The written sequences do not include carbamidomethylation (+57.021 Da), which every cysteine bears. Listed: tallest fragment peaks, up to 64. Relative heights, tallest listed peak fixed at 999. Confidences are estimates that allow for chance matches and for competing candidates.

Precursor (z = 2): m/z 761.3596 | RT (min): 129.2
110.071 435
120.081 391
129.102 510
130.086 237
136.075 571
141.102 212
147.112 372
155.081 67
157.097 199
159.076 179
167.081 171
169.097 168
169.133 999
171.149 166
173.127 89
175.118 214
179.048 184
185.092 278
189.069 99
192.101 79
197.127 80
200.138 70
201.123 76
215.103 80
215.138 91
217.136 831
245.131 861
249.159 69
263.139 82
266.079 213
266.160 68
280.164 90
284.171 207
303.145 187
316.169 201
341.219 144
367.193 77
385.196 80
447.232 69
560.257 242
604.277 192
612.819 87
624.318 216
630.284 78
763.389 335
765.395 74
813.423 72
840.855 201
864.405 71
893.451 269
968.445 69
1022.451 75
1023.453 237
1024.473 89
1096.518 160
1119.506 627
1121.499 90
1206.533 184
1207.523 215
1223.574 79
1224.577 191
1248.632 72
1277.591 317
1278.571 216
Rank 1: LMASPSMEDLYHK (confidence 99%)
PTMs: none
Elemental formula: C66H104N16O21S2
Calculated mass: 1520.7003 Da
Measured neutral mass: 1520.705 Da
Order taken from the database: L1-M2, S6-L10
Fragment ions:
245.131: b2
217.136: a2
1119.506: y9
136.075: imm Y
129.102: y1-H2O
110.071: imm H
147.112: y1
1277.591: y11
560.257: y9^2+
130.086: y1-NH3
284.171: y2
316.169: b3
1206.533: y10
630.284: y11-H2O^2+
1022.451: y8
447.232: y3
266.160: y2-H2O

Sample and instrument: The origin of the sample is Homo sapiens. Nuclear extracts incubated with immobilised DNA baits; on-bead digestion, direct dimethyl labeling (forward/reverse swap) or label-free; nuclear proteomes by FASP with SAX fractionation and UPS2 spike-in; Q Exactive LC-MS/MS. Sample details: strain: K562; treatment: none (nuclear proteome); extract: nuclear extract, FASP digest; method: label-free, SAX fractionation; fraction: SAX pH 6. Fragmentation used: HCD.